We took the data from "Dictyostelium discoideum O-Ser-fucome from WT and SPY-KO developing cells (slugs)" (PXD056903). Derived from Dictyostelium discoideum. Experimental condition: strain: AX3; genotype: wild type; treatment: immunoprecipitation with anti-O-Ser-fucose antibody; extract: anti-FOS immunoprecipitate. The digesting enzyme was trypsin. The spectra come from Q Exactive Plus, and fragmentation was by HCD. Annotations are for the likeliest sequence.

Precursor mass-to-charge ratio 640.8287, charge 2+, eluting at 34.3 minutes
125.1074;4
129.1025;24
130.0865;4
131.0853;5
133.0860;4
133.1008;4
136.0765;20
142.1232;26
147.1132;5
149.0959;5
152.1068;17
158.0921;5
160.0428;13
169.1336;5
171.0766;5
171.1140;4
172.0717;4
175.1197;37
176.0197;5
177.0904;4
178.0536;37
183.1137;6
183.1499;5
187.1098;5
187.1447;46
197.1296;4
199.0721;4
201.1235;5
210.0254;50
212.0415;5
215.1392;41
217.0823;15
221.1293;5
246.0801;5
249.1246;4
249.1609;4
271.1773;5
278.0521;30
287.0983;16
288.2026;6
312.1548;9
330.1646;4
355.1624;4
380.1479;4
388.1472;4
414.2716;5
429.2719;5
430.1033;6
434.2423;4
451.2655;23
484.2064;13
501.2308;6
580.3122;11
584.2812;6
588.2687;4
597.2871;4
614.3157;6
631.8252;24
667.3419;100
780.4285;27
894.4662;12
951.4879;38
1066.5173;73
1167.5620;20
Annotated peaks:
175.1197: y1
288.2026: y2
451.2655: y3
580.3122: y4
667.3419: y5
780.4285: y6
894.4662: y7
951.4879: y8
1066.5173: y9
1167.5620: y10
584.2812: y10^2
215.1392: b2
330.1646: b3
501.2308: b5
614.3157: b6
158.0921: y1-NH3
271.1773: y2-NH3
434.2423: y3-NH3
197.1296: b2-H2O
312.1548: b3-H2O
484.2064: b5-NH3
597.2871: b6-NH3
187.1447: a2
631.8252: precursor-H2O^2
172.0717: int GN
183.1137: int IS-H2O
199.0721: int TD-H2O
201.1235: int IS
217.0823: int TD
287.0983: int DGN
380.1479: int SEY
388.1472: int TDGN
136.0765: immonium Y
Likeliest peptide: LTDGNISEYIR
Confidence in the match: 0.99
Modified residues: none
Calculated mass: 1279.6408 Da
Bonds covered: 10 of 10
Observed mass: 1279.643 Da
Order not shown by the fragments: none